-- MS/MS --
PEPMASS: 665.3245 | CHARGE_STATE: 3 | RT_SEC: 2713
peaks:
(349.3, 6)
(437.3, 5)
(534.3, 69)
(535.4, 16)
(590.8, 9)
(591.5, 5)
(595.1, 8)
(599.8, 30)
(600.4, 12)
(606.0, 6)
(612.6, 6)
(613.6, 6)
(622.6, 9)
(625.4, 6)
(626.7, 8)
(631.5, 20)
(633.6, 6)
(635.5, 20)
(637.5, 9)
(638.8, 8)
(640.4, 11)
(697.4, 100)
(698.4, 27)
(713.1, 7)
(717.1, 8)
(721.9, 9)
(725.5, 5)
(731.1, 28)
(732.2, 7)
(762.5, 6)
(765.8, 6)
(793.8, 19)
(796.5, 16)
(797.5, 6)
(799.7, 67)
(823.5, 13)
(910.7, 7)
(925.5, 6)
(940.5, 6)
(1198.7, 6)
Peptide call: LHSVEASSEEEVYPYVR (almost certain, 99%)
Modified residues: none | Theoretical neutral mass: 1992.9429 Da | Precursor mass error: +4.4 ppm | Intensity explained: 56% | Backbone bonds with an ion: 7 of 16 | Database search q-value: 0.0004 | Observed mass: 1992.952 Da | Order not shown by the fragments: L1-A6, S7-E9, P14-V16
Fragment annotation: y5 at 697.4 | y4 at 534.3 | b11²⁺ at 599.8 | b13²⁺ at 731.1 | y5+i at 698.4 | y6 at 796.5 | b12-H2O²⁺ at 640.4 | b13-H2O²⁺ at 721.9 | b11-H2O²⁺ at 590.8 | b6 at 637.5 | b16²⁺ at 910.7 | b11 at 1198.7 | b9 at 940.5 | y6+i at 797.5 | y7 at 925.5 | y5²⁺ at 349.3

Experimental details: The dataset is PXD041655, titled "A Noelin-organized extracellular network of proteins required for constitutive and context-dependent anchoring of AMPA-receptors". Species listed for the study: Mus musculus and Rattus norvegicus. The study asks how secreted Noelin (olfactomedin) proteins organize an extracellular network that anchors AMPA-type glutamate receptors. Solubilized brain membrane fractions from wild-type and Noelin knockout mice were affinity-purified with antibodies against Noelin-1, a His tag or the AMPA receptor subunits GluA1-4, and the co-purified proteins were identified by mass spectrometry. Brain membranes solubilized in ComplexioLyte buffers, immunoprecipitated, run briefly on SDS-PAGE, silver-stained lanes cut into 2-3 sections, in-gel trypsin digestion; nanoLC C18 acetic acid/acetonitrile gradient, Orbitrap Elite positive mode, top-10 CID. Sample conditions: method: Orbitrap Elite, nanoLC-MS/MS, CID top-10, positive; genotype: Noelin-1 knockout; treatment: affinity purification with anti-Noelin-1 antibody (commercial). Enzyme used for proteolysis: trypsin. The data were collected using CID fragmentation. Low-resolution MS/MS; allow 0.5 m/z on fragment masses.